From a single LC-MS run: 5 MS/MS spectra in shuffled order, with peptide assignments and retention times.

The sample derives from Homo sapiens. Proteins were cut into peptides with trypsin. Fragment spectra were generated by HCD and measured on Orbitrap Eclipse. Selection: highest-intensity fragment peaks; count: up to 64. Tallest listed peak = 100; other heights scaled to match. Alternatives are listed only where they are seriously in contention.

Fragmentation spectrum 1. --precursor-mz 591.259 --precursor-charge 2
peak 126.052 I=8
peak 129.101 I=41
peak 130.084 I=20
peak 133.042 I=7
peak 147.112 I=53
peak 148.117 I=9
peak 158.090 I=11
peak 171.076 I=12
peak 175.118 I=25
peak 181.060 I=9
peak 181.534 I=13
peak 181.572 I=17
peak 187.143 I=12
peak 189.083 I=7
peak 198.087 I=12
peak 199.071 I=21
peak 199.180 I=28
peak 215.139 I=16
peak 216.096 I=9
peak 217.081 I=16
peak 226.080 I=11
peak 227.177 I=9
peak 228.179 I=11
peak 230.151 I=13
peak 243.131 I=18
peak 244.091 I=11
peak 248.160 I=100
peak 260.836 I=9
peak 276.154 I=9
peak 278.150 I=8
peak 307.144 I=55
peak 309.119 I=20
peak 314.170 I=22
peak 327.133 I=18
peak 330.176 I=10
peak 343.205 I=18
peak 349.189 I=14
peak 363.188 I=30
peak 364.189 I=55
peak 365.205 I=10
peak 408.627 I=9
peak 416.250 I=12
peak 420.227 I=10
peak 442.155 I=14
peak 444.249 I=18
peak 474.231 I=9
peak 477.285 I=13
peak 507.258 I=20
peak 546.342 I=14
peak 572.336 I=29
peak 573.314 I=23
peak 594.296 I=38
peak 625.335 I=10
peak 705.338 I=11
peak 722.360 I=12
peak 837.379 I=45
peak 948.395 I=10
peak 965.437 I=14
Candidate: ESQDQSSLC[+57.0215]K
Confidence in the match: firm
Interpreted peaks: y1-H2O = 129.10, y1-NH3 = 130.08, Imm-C(cam) = 133.04, y1 = 147.11, y1 M+1 = 148.12, a2 = 189.08, b2-H2O = 199.07, b2 = 217.08, y2 = 307.14, b3-H2O = 327.13, y3 = 420.23, b4-H2O = 442.16, y4 = 507.26, y5 = 594.30, y6 = 722.36, y7 = 837.38, y8-NH3 = 948.40, y8 = 965.44
RT: 20.4 min

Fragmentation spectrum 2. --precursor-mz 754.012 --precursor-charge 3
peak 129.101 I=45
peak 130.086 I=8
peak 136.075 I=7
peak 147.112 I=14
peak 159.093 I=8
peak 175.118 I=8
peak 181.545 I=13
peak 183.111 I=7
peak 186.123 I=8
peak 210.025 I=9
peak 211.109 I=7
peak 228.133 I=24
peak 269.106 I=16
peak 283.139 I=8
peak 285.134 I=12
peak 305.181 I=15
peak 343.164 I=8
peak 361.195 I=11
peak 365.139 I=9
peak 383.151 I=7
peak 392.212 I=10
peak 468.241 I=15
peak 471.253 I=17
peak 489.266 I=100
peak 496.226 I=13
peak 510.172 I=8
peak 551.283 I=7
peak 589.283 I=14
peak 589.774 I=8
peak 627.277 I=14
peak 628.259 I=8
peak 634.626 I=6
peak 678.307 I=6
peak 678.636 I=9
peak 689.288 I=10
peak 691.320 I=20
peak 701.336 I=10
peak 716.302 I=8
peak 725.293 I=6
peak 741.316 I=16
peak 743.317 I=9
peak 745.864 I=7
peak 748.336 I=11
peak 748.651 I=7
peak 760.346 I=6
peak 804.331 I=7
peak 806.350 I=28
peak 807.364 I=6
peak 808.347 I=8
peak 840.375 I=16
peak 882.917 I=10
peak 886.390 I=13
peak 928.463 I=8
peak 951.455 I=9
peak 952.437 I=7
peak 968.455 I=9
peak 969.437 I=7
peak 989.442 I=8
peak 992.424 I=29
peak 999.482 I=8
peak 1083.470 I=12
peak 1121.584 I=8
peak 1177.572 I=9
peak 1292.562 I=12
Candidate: LNMHMNVQN[+0.9840]GKWDSDPSGTK
Confidence in the match: firm
Interpreted peaks: y1-H2O = 129.10, y1-NH3 = 130.09, y1 = 147.11, Imm-W = 159.09, internal-GK = 186.12, b2-NH3 = 211.11, b2 = 228.13, internal-MH = 269.11, y3 = 305.18, internal-NMH = 383.15, y4 = 392.21, a4 = 468.24, y5-H2O = 471.25, y5 = 489.27, b4 = 496.23, y11++ = 589.28, b5 = 627.28, y7 = 691.32, b6 = 741.32, precursor-NH3+++ = 748.34, y14++ = 760.35, y8 = 806.35, b7 = 840.38, b15++ = 886.39, b8 = 968.46, y9 = 992.42, b9 = 1083.47, y11 = 1177.57, y12 = 1292.56
RT: 47.3 min

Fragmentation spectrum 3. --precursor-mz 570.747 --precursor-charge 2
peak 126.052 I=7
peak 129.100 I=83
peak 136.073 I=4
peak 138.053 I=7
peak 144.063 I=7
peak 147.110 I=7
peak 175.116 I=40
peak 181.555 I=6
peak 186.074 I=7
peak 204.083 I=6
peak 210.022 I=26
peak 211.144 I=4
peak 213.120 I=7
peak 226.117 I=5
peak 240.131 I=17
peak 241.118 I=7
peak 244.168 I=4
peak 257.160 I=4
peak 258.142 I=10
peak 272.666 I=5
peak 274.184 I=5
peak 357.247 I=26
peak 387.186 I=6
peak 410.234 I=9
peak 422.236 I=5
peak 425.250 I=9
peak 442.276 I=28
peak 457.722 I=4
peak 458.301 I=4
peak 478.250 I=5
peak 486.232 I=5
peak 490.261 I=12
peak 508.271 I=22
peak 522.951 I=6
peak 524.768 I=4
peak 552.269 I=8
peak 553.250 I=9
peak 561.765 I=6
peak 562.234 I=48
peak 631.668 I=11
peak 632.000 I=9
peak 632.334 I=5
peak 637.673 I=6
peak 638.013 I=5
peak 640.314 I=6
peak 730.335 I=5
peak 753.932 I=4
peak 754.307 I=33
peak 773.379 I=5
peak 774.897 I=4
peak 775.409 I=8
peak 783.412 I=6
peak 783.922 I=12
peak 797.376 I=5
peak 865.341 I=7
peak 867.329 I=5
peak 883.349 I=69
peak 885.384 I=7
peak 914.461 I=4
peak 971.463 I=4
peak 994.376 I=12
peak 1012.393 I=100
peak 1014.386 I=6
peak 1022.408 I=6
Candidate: KM[+15.9949]ESDFEQ[-17.0265]K
Confidence in the match: good
Interpreted peaks: y1 = 147.11, y2-H2O = 240.13, y2-NH3 = 241.12, y2 = 258.14, y3 = 387.19, precursor-NH3++ = 562.23, b6 = 754.31, y7 = 865.34, b7 = 883.35, b8 = 994.38, y8 = 1012.39
RT: 24.1 min

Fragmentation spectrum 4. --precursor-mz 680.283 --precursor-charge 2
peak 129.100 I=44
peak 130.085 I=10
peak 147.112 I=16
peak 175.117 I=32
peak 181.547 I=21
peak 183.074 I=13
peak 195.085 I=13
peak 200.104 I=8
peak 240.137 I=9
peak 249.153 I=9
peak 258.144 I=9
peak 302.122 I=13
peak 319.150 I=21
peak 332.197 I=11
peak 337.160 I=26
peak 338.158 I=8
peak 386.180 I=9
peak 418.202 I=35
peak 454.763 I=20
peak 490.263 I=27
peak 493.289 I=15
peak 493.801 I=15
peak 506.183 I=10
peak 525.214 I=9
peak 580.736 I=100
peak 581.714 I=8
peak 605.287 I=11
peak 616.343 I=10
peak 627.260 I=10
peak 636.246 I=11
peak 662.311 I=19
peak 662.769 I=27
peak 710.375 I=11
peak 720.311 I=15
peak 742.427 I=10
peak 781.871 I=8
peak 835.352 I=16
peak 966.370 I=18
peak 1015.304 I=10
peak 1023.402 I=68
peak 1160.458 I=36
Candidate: AQHGMDDDGTGQK
Confidence in the match: firm
Interpreted peaks: y1-H2O = 129.10, y1-NH3 = 130.09, y1 = 147.11, b2-NH3 = 183.07, internal-HG = 195.09, b2 = 200.10, y2-NH3 = 258.14, b3-H2O = 319.15, y3 = 332.20, b3 = 337.16, y5 = 490.26, b10-NH3++ = 506.18, b5 = 525.21, y11++ = 580.74, y6 = 605.29, y12-NH3++ = 636.25, y7 = 720.31, y8 = 835.35, y9 = 966.37, y10 = 1023.40, y11 = 1160.46
RT: 16.0 min

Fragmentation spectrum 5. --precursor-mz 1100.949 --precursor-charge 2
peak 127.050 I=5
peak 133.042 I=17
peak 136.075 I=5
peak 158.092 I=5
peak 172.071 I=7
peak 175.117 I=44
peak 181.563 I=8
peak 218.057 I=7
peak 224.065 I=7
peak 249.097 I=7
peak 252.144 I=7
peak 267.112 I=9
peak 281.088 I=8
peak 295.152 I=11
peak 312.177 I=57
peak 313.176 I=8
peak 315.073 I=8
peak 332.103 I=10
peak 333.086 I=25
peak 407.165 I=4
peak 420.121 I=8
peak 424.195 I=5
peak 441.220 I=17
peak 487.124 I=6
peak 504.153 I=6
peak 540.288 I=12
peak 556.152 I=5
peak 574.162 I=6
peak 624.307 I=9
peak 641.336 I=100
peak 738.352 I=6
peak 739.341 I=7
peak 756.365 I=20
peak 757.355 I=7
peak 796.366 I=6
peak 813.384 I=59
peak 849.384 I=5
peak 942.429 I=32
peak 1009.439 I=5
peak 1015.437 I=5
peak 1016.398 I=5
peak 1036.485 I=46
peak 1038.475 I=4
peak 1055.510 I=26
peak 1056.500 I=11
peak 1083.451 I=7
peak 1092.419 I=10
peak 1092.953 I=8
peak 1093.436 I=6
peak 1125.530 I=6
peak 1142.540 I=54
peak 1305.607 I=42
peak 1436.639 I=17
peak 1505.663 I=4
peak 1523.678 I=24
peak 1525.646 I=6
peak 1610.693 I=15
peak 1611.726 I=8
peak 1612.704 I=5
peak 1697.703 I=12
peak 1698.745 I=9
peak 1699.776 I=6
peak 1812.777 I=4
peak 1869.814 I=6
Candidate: GNC[+57.0215]GDSSSMYSLEGN[+0.9840]TVEHR
Confidence in the match: firm
Interpreted peaks: Imm-C(cam) = 133.04, Imm-Y = 136.08, y1-NH3 = 158.09, b2 = 172.07, y1 = 175.12, internal-C[+57.0215]G = 218.06, y2-NH3 = 295.15, y2 = 312.18, b3-NH3 = 315.07, b3 = 332.10, internal-C[+57.0215]GD = 333.09, internal-C[+57.0215]GDS = 420.12, y3-NH3 = 424.20, y3 = 441.22, b5-NH3 = 487.12, b5 = 504.15, y4 = 540.29, b6-NH3 = 574.16, y5-NH3 = 624.31, y5 = 641.34, y6-H2O = 738.35, y6-NH3 = 739.34, y6 = 756.37, y7-NH3 = 796.37, y7 = 813.38, y15++ = 849.38, y8 = 942.43, y9-NH3 = 1038.48, y9 = 1055.51, precursor-NH3++ = 1092.42, y10-NH3 = 1125.53, y10 = 1142.54, y11 = 1305.61, y12 = 1436.64, y13-H2O = 1505.66, y13 = 1523.68, y14 = 1610.69, y16 = 1812.78, y17 = 1869.81
RT: 42.7 min